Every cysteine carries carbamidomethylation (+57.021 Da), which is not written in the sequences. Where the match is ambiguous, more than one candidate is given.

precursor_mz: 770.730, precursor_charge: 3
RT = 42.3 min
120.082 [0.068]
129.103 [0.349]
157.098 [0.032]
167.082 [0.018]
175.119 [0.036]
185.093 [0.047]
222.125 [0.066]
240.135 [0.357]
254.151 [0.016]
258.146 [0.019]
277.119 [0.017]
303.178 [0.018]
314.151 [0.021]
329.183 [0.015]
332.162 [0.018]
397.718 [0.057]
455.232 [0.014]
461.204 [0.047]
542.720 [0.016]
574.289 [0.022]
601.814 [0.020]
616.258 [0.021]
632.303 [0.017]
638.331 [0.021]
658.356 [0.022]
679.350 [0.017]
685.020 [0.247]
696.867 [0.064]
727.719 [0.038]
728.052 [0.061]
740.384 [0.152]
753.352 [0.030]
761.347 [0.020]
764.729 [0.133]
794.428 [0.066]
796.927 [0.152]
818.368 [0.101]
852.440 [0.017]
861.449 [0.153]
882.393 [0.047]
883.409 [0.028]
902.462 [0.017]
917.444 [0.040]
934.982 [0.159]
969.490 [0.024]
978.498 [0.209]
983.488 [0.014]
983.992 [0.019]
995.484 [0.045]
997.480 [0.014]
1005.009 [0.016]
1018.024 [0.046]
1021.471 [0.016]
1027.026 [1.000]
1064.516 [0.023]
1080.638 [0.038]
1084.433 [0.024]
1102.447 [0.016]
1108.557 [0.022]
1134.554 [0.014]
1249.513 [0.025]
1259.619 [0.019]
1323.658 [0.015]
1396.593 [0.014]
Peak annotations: 794.428 = y7+, 397.718 = y7++, 455.232 = y8++ +D, 696.867 = y13++, 740.384 = y14++ +S, 796.927 = y15++ +L, 861.449 = y16++ +E, 934.982 = y17++ +F, 978.498 = y18++ +S, 1027.026 = y19++ +P, 685.020 = y19+++, 727.719 = y20+++ +K, 258.146 = b2+ +EK, 157.098 = y2-H2O+, 1021.471 = y9-NH3+, 1134.554 = y10-NH3+, 852.440 = y16-H2O++, 969.490 = y18-H2O++, 1018.024 = y19-H2O++, 240.135 = b2-H2O+, 764.729 = parent-H2O+++, 167.082 = int. PS-H2O, 185.093 = int. PS, 277.119 = int. FE, 314.151 = int. PSF-H2O, 329.183 = int. LSGA, 332.162 = int. PSF, 120.082 = imm(F), 728.052 = y20+++ M+1
Candidate peptides:
- EKPSFELSGALLEDTNTFRGV [high]
Modified residues: none | Matched intensity: 72% | Bonds covered: 10 of 20 | Protein: Smad nuclear-interacting protein 1 (SNIP1, Q8TAD8) | Protein's organism: Homo sapiens | Stretches of unproven order: G9-E13, T15-V21

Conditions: Sample origin: Homo sapiens. The data were collected using HCD fragmentation.